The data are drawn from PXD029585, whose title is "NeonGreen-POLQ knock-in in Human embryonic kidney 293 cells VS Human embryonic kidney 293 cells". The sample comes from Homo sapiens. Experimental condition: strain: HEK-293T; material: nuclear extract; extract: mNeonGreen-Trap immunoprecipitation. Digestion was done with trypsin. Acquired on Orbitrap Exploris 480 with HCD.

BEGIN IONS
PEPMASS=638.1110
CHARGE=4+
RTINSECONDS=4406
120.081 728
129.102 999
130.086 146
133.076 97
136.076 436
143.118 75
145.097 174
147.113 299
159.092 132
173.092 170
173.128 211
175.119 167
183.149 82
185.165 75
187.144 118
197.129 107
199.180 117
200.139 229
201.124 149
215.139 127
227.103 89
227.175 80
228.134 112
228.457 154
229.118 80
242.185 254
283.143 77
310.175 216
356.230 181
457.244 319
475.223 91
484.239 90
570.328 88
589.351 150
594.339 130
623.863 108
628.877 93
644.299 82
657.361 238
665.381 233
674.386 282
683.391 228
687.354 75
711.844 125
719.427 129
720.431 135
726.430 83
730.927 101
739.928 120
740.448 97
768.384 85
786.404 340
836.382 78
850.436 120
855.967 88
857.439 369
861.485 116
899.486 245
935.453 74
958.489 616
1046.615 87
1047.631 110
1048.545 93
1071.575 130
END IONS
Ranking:
1. LKNPIKAPESVSTIITAESIFYK, probability 0.99
Formula: C118H193N27O35; Monoisotopic mass: 2548.4152 Da; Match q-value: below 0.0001; Taxon: Homo sapiens; Neutral mass: 2548.415 Da
Fragment assignments:
* 120.08 = immonium F
* 129.10 = y1-H2O
* 130.09 = y1-NH3
* 136.08 = immonium Y
* 145.10 = internal TA-CO
* 147.11 = y1
* 173.09 = internal TA
* 173.13 = internal SI-CO
* 187.14 = internal TI-CO
* 197.13 = internal TI-H2O
* 199.18 = internal II-CO
* 200.14 = internal KA
* 201.12 = internal SI
* 215.14 = internal TI
* 227.10 = internal PE
* 227.18 = internal II
* 242.19 = b2
* 310.18 = y2
* 356.23 = b3
* 457.24 = y3
* 570.33 = y4
* 589.35 = b11++
* 623.86 = b12-H2O++
* 657.36 = y5
* 674.39 = b13-H2O++
* 683.39 = b13++
* 730.93 = b14-H2O++
* 739.93 = b14++
* 786.40 = y6
* 857.44 = y7
* 958.49 = y8
* 1071.58 = y9